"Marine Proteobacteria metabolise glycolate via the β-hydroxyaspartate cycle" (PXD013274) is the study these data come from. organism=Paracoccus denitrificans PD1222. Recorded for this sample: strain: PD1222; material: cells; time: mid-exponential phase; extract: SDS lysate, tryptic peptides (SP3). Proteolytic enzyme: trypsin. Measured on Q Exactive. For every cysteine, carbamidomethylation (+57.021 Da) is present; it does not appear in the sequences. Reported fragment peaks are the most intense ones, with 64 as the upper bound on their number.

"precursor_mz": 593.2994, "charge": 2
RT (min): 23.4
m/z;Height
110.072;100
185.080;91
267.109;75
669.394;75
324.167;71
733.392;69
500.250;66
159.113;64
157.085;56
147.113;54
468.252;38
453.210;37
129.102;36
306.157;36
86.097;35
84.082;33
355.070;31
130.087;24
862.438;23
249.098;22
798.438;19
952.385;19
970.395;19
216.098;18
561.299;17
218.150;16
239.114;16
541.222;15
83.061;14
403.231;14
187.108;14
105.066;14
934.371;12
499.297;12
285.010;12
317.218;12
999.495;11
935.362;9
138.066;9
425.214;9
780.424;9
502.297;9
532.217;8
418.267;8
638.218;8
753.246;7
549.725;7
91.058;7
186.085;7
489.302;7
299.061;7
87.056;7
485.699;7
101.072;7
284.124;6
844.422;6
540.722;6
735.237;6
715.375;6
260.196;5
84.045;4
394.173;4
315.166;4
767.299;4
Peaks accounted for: 147.113 is y1 | 260.196 is y2 | 317.218 is y3 | 418.267 is y4 | 489.302 is y5 | 733.392 is y7 | 862.438 is y8 | 999.495 is y9 | 500.250 is y9(2+) | 187.108 is b2 | 324.167 is b3 | 453.210 is b4 | 129.102 is y1-H2O | 130.087 is y1-NH3 | 669.394 is y7-CH4SO | 715.375 is y7-H2O | 798.438 is y8-CH4SO | 844.422 is y8-H2O | 468.252 is y9-CH4SO(2+) | 306.157 is b3-H2O | 159.113 is a2 | 425.214 is a4 | 561.299 is parent-CH4SO(2+) | 239.114 is int(HE-CO) | 249.098 is int(HE-H2O) | 267.109 is int(HE) | 84.045 is E-H2O immonium | 84.082 is K-NH3 immonium | 86.097 is L/I immonium | 110.072 is H immonium
Suggested sequence: SVHEPM(+15.99)ATGLK (99%)
PTMs: oxidation on M6
Formula: C50H84N14O17S
Mass error: -1.4 ppm
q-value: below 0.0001
Species: Paracoccus denitrificans